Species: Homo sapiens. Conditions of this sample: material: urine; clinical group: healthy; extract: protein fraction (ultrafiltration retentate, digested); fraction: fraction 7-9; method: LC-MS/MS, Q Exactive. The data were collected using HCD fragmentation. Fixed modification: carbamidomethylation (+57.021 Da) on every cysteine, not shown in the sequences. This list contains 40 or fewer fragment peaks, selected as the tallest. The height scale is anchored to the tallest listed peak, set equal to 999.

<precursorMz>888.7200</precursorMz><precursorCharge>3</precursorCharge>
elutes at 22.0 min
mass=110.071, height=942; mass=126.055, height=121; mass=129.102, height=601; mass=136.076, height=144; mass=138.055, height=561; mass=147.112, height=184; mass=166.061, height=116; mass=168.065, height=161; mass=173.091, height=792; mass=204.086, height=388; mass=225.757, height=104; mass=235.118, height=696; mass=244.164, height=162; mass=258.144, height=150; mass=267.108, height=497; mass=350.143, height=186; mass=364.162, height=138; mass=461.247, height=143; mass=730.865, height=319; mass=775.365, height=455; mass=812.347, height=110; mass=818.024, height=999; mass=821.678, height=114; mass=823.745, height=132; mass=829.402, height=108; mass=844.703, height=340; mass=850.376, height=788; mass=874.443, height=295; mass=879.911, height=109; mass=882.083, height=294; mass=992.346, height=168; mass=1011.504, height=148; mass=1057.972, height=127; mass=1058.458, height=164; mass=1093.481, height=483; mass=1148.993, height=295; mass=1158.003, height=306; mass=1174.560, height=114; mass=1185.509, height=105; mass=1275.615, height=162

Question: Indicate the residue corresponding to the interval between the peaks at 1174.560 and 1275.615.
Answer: They sit 101.055 apart, and that matches threonine (T) (residue mass 101.048).

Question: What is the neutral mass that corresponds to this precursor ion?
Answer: 2663.138 Da, calculated as (m/z − 1.00728) × 3.

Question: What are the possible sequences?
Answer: DPHEATCYDDGKTYHVGEQWQK
P(correct): 0.99

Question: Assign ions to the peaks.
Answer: 110.07: imm. H | 129.10: y1-H2O+ | 136.08: imm. Y | 147.11: y1+ | 258.14: y2-NH3+ | 350.14: b3+ | 364.16: int PHE | 461.25: y3+ | 730.87: y12++ | 775.37: y6+ | 818.02: y20+++ | 850.38: y21+++ | 874.44: y7+ | 1011.50: y8+ | 1057.97: y17++ | 1093.48: y18++ | 1148.99: y19-H2O++ | 1158.00: y19++ | 1174.56: y9+ | 1275.62: y10+